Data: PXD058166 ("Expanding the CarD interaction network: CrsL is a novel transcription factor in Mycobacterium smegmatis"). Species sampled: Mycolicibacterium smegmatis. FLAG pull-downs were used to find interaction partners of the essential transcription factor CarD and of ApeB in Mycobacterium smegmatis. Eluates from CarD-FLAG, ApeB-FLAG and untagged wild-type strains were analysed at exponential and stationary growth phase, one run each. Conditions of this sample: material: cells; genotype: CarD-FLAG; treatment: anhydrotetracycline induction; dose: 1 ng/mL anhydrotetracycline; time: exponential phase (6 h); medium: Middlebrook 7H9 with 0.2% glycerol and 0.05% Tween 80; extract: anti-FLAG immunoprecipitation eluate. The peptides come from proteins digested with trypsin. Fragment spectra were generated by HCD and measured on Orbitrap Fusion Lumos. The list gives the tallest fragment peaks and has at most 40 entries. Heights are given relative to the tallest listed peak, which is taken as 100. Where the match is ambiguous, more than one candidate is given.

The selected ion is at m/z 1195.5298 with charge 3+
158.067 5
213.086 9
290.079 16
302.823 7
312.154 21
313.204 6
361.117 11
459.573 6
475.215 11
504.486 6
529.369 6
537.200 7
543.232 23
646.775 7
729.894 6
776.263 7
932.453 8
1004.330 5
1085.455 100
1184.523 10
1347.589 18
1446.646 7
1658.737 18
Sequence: C[+57.0215]EAC[+57.0215]SGDGTIKIEMNFLPDVYVPC[+57.0215]EVC[+57.0215]HGAR (0.90)
Modifications: carbamidomethylation on C1, carbamidomethylation on C4, carbamidomethylation on C24 and carbamidomethylation on C27
Molecular formula: C150H234N42O50S5
Precursor error: +0.4 ppm
Backbone bonds with an ion: 8 of 30
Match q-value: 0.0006
Source protein: UvrABC system protein A (uvrA, A0QYW4)
Protein's organism: Mycolicibacterium smegmatis
Residues whose order the peaks leave open: C1-E2, C4-I12, E13-L17, P18-D19, P23-R31
Ion assignments:
213.09	int(PD)
290.08	b2
312.15	int(PDV)
361.12	b3
475.22	int(PDVY)
543.23	y9²⁺
646.78	b12²⁺
1085.46	y9
1184.52	y10
1347.59	y11
1446.65	y12
1658.74	y14